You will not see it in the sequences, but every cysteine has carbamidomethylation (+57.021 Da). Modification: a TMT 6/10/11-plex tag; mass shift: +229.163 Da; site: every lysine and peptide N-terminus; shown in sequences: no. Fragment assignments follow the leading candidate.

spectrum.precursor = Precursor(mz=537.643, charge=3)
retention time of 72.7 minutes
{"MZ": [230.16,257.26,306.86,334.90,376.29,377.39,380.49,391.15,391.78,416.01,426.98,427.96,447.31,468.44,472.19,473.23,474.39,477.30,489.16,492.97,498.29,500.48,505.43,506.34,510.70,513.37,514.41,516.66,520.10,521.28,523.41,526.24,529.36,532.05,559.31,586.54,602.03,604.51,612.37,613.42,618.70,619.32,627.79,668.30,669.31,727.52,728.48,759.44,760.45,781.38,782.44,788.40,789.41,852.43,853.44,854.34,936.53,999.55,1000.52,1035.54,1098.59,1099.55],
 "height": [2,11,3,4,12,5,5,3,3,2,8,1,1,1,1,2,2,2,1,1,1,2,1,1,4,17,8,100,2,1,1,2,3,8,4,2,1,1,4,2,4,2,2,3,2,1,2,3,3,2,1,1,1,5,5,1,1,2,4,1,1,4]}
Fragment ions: y1 +K 376.29 | y2 +H 513.37 | y2^2+ 257.26 | y3 +V 612.37 | y3^2+ 306.86 | y4 +F 759.44 | y4^2+ 380.49 | b3 +YQM[Oxidation] 668.30 | b4^2+ +L 391.15 | b5 +A 852.43 | b5^2+ 426.98 | b6 +F 999.55 | b7 +V 1098.59
Candidate: YQM[Oxidation]LAFVHK [99%]
Molecular formula: C70[13C]8H121N15[15N]2O17S
Share of listed intensity explained: 27%
Bond coverage: 6 of 8
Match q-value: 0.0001
Protein's organism: Homo sapiens
Order taken from the database: Y1-M3

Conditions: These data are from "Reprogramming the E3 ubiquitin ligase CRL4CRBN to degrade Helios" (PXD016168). The material is from Homo sapiens. The sample: run type: fraction series; strain: Jurkat; material: cells; health: T-cell acute lymphoblastic leukemia cell line; time: 4 hours; tmt channels: vehicle (DMSO) x3, ALV1 1 µM, ALV2 1 µM; fraction: 6. Enzyme: trypsin. Fragment spectra were generated by CID and measured on Orbitrap Fusion Lumos. Fragment m/z values are accurate only to about 0.5.